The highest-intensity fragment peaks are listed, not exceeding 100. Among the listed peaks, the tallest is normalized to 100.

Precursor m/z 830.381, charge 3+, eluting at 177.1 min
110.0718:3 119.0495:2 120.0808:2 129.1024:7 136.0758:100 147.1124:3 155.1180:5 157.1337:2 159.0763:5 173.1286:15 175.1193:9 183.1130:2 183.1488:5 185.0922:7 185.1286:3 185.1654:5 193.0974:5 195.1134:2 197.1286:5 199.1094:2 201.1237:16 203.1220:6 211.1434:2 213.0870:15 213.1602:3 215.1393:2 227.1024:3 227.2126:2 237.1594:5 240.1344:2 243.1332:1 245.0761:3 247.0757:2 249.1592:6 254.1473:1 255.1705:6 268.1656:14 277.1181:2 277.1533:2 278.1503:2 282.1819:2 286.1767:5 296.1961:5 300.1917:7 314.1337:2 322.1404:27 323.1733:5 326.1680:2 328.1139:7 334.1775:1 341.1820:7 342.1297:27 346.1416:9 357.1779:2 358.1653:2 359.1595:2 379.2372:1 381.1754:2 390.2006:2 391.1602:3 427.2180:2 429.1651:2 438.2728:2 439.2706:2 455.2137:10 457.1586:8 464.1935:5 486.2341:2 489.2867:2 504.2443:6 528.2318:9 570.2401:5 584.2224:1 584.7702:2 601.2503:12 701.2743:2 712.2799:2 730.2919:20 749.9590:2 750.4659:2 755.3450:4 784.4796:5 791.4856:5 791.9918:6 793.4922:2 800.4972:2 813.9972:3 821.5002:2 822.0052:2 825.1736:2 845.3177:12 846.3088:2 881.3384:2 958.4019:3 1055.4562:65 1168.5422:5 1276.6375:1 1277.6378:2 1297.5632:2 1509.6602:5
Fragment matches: imm H at 110.07; imm Y at 136.08; b2 at 159.08; LS-CO internal at 173.13; y1 at 175.12; LS-H2O internal at 183.11; LP-CO internal at 183.15; DP-CO internal at 185.09; IV-CO internal at 185.17; LS internal at 201.12; LP internal at 211.14; DP internal at 213.09; IV internal at 213.16; EL-CO internal at 215.14; EL internal at 243.13; DE internal at 245.08; MD internal at 247.08; YL-CO internal at 249.16; YL internal at 277.15; SIV-H2O internal at 282.18; SIV internal at 300.19; b3 at 322.14; PLD internal at 326.17; DPD internal at 328.11; GYL internal at 334.18; PDE internal at 342.13; VMD internal at 346.14; PDEL internal at 455.21; DPDE internal at 457.16; y3 at 464.19; b5-H2O at 504.24; y8++ at 528.23; y4-NH3 at 584.22; y9++ at 584.77; y4 at 601.25; y5-H2O at 712.28; y5 at 730.29; y6 at 845.32; y7 at 958.40; y8 at 1055.46; y9 at 1168.54; y12 at 1509.66
Peptide: TGYLSIVMDPDELPLDEHC[Carbamidomethyl]ER (prob. 99%)
Modifications: carbamidomethylation on C19; Chemical formula: C106H165N27O38S2; From protein: Vascular endothelial growth factor receptor 2 (KDR, P35968); Residues: 799-819; Precursor neutral mass: 2488.121 Da

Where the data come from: Sample: Homo sapiens. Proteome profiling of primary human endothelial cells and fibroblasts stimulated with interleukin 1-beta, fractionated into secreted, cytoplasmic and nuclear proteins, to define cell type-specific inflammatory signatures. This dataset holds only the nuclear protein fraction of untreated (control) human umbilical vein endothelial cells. Experimental condition: strain: primary human umbilical vein endothelial cells (HUVEC); material: cells; extract: nuclear protein fraction; treatment: untreated control; method: Q Exactive, data-dependent label-free. The proteins underwent trypsin digestion. Acquired with HCD fragmentation.